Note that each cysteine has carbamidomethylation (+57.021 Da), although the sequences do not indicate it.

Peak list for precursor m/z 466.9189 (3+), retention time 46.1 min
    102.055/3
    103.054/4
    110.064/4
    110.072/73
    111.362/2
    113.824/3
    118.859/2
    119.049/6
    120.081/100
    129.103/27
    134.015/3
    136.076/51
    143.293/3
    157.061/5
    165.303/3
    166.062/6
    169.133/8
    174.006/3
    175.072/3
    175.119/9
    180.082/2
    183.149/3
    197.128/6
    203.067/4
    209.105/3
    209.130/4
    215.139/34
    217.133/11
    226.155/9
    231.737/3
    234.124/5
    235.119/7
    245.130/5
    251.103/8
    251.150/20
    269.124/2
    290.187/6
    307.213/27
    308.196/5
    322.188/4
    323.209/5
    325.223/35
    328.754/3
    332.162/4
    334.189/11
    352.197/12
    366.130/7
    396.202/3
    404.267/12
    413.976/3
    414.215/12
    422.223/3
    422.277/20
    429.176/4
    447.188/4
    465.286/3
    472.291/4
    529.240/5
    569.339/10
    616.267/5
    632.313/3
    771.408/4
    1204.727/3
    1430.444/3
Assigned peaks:
215.139  y(2)
352.197  y(3)
465.286  y(4)
226.155  b(2)
325.223  b(3)
422.277  b(4)
569.339  b(5)
771.408  b(7)
197.128  y(2)-H2O
334.189  y(3)-H2O
209.130  b(2)-NH3
307.213  b(3)-H2O
308.196  b(3)-NH3
404.267  b(4)-H2O
175.072  internal-SD-CO
203.067  internal-SD
217.133  internal-PF-CO
235.119  internal-HP
245.130  internal-PF
251.150  internal-IH
332.162  internal-PFS
366.130  internal-SDY
414.215  internal-YIH
447.188  internal-PFSD
529.240  internal-DYIH
110.072  Imm-H
120.081  Imm-F
136.076  Imm-Y
Interpretation: KPVPFSDYIHPV
Confidence: 0.99
Molecular formula: C68H99N15O17 | Calculated monoisotopic mass: 1397.7343 Da | Mass error: +0.4 ppm | Explained intensity: 75% | Cleavages seen: 8 of 11 | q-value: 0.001 | Protein: Prothrombin (F2, P18292) | Protein positions: 466-477

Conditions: The biological material was derived from Rattus rattus. Recorded for this sample: material: limb bone; extract: acid-insoluble guanidine hydrochloride extract. Enzymatic digestion was performed using trypsin. Spectrometer: Q Exactive HF.